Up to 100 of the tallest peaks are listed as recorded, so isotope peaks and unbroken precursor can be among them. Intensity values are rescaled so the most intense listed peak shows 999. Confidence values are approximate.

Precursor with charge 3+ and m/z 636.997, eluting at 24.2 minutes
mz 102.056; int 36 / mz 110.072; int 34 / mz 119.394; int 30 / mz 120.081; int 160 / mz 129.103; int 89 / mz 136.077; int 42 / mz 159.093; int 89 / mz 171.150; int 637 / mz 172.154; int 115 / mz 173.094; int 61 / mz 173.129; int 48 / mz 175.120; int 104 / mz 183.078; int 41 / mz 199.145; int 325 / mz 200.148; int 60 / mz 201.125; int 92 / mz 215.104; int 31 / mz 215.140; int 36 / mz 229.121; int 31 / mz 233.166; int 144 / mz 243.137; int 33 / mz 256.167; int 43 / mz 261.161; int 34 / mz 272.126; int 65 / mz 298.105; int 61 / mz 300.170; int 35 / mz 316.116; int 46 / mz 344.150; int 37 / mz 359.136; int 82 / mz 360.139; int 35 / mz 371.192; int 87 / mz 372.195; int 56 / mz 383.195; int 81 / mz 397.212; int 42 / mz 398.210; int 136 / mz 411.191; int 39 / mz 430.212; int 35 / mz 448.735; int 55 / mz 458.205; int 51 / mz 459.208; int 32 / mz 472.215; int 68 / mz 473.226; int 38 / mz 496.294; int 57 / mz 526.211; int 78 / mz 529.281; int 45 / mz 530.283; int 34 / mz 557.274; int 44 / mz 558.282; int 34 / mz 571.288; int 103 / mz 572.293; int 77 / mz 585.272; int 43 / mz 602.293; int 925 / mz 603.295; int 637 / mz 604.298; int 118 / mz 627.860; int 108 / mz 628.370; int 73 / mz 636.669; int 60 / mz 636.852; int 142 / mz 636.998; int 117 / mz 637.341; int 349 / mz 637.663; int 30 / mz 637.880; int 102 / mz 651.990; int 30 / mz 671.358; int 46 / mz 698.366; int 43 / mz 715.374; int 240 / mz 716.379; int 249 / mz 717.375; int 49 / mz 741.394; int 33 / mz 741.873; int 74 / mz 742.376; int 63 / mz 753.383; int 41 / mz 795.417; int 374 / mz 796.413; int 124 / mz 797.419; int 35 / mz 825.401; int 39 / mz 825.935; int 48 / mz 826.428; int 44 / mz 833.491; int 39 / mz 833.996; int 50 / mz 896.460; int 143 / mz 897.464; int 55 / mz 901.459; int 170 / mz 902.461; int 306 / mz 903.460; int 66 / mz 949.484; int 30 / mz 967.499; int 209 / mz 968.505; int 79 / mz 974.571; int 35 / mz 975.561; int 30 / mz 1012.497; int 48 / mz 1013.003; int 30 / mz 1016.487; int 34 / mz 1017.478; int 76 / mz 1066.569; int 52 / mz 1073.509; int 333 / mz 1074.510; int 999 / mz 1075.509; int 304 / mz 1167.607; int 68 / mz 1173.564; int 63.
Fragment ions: 175.12 (y1 +R), 496.29 (y4 +LHA), 698.37 (y6 +SD), 795.42 (y7 +P), 398.21 (y7²⁺), 896.46 (y8 +T), 448.74 (y8²⁺), 967.50 (y9 +A), 1066.57 (y10 +V), 1167.61 (y11 +T), 316.12 (b3 +EAD), 949.48 (y9-H2O), 183.08 (b2-H2O), 298.11 (b3-H2O), 411.19 (b4-H2O), 526.21 (b5-H2O), 825.40 (b8-H2O), 102.06 (a1), 173.09 (a2), 637.00 (precursor³⁺), 110.07 (imm(H)), 796.41 (y7 iso1), 797.42 (y7 iso2), 897.46 (y8 iso1), 968.51 (y9 iso1)
Best match: EADIDVVTVATPSDLHAR [firm]
PTMs: none; Explained intensity: 19%; Cleavages seen: 9 of 17; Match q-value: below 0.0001; From protein: Myo-inositol 2-dehydrogenase (DEACI_0262, A0A8S0XAA5); Observed mass: 1907.969 Da; Order taken from the database: E1-D3, I4-V7, S13-D14, L15-A17
Likely interfering peptide: VVGDWLPSNER [z=2] - 199.15 (b2), 256.17 (b3), 371.19 (b4), 557.27 (b5), 602.29 (y5), 715.37 (y6), 901.46 (y7), 1016.49 (y8), 1073.51 (y9)

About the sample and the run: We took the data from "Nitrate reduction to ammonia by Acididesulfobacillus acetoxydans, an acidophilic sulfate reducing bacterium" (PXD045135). Sample source (organism): Acididesulfobacillus acetoxydans. Recorded for this sample: strain: DSM 29876; material: cells; medium: anoxic basal medium with glycerol and yeast extract; time: mid-exponential phase; treatment: nitrate as electron acceptor (20 mM nitrate). Peptides were produced with trypsin as the protease. Mass spectrometer: Orbitrap Exploris 480. Fragmentation method: HCD.